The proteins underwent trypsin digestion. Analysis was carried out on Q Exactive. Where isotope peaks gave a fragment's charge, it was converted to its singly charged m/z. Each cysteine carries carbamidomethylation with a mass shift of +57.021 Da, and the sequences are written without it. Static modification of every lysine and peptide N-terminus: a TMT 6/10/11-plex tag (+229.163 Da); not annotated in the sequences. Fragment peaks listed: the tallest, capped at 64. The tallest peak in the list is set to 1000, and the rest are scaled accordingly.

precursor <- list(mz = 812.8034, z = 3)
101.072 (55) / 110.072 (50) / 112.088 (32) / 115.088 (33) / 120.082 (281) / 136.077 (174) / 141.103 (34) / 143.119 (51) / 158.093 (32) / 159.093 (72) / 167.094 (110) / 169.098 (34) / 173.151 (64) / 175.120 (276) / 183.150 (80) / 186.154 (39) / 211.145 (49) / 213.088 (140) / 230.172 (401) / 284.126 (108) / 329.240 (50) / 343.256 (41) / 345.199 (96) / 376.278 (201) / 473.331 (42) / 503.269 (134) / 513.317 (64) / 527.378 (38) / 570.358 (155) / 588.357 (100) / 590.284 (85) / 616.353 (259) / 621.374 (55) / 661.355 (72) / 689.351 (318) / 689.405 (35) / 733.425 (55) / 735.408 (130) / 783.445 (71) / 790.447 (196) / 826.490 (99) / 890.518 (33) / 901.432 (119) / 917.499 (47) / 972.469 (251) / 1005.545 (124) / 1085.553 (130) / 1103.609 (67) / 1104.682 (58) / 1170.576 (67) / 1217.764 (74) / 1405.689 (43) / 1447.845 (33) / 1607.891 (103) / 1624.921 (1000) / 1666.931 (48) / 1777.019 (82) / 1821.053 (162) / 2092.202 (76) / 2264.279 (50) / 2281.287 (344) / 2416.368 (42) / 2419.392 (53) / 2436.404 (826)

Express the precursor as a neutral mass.
First m/z − 1.00728, then × 3: 2435.388 Da.

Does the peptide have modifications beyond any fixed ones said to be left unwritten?
No.

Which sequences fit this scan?
- DTGLPLYTEISKFPAAVR, firm

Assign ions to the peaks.
175.120 = y_1 | 513.317 = y_5 | 1104.682 = y_8 | 1217.764 = y_9 | 1447.845 = y_11 | 1821.053 = y_14 | 345.199 = b_1 | 503.269 = b_3 | 616.353 = b_4 | 826.490 = b_6 | 1777.019 = b_12 | 2092.202 = b_15 | 158.093 = y_1-NH3 | 588.357 = a_4 | 2436.404 = precursor | 112.088 = imm. R-NH3 | 120.082 = imm. F | 136.077 = imm. Y | 230.172 = tag ion

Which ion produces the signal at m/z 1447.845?
m/z 1447.845 is identified as y_11, representing the last 11 residues (TEISKFPAAVR), charge 1+.

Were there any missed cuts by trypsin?
Number missed: 1, directly after K12.

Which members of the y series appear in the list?
y1, y5, y8, y9, y11 and y14.